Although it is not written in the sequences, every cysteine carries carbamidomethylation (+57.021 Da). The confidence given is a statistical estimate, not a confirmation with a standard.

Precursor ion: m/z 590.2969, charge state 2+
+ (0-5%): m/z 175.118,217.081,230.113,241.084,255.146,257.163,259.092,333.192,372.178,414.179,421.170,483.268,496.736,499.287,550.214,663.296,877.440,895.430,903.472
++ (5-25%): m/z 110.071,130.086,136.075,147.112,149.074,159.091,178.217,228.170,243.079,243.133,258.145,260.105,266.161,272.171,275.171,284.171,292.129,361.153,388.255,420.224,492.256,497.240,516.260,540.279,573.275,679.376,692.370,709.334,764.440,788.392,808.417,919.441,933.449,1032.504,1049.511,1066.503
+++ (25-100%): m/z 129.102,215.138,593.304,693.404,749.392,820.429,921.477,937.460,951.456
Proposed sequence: LEEEYQIQK
Match confidence: high, 99%
Mods: none
Elemental formula: C52H82N12O19
Calculated mass: 1178.5819 Da
Precursor error: -2.3 ppm
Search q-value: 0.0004
Organism: Homo sapiens
Measured neutral mass: 1178.579 Da
Assignments: 147.112: y1; 275.171: y2; 388.255: y3; 679.376: y5; 808.417: y6; 937.460: y7; 1066.503: y8; 243.133: b2; 372.178: b3; 129.102: y1-H2O; 130.086: y1-NH3; 257.163: y2-H2O; 258.145: y2-NH3; 499.287: y4-NH3; 215.138: a2; 421.170: int. EYQ; 550.214: int. EEYQ; 136.075: imm. Y
Looks chimeric with: MQTAGVTGYPR (2+), giving 175.118: y1; 260.105: b2; 272.171: y2; 361.153: b3; 492.256: y4; 593.304: y5; 692.370: y6; 749.392: y7; 820.429: y8; 921.477: y9

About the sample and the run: Sample organism: Homo sapiens. Experimental condition: material: retinal pigment epithelium, organelle-enriched fraction; clinical group: no AMD (Minnesota Grading System stage 1). Protease: trypsin. Mass spectrometer used: Orbitrap Fusion Lumos.